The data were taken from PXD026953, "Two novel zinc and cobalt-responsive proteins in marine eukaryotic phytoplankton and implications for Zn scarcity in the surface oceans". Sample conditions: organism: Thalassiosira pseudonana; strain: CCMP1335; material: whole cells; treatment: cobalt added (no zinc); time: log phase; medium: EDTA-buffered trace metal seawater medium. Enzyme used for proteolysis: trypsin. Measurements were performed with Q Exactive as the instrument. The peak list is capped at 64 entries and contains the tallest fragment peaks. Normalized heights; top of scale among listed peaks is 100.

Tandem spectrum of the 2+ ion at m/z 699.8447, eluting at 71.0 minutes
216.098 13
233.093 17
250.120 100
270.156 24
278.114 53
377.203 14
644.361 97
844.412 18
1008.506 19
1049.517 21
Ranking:
  NYLSNYPGLTEK | 90%
Mods: none
Calculated mass: 1397.6827 Da
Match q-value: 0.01
Precursor neutral mass: 1397.675 Da
Fragment annotation: 250.120: a2 | 278.114: b2 | 377.203: y3 | 644.361: y6 | 1008.506: y9